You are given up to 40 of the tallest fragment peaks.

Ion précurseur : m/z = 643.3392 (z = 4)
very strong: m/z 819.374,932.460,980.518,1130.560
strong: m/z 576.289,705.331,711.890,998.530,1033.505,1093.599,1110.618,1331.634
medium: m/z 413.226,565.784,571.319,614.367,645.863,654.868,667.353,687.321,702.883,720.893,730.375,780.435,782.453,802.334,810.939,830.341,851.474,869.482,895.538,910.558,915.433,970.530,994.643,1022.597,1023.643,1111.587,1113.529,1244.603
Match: ESLAQRLAELKSNPTLNEYHTR
Confidence: confident
PTMs: none; Elemental formula: C110H180N34O37; Monoisotopic mass: 2569.3249 Da; Error: +1.1 ppm; Backbone bonds with an ion: 12 of 21; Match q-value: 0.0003; Protein match: Apolipoprotein A-I (Apoa1, Q00623); Position in protein: 195-216; Taxon: Mus musculus; Neutral mass: 2569.328 Da
Peak identities: y3 = 413.226 | y4 = 576.289 | y5 = 705.331 | y6 = 819.374 | y7 = 932.460 | y8 = 1033.505 | y9 = 1130.560 | y9^2 = 565.784 | y10 = 1244.603 | y11 = 1331.634 | y12^2 = 730.375 | b8 = 869.482 | b9 = 998.530 | b13^2 = 720.893 | y5-H2O = 687.321 | y7-NH3 = 915.433 | y9-NH3 = 1113.529 | b6-H2O = 667.353 | b7-H2O = 780.435 | b8-H2O = 851.474 | b9-H2O = 980.518 | b10-H2O = 1093.599 | b12-H2O^2 = 654.868 | b13-H2O^2 = 711.890 | b15-H2O^2 = 810.939 | a9 = 970.530

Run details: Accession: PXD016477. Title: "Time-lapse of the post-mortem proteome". The sample under study is from Mus musculus. Recorded for this sample: strain: CBB6F1; material: mandible (dentary); genotype: wild type; treatment: post-mortem at 21 °C; time: 24 h post-mortem. Enzyme: trypsin. These spectra were measured on Q Exactive.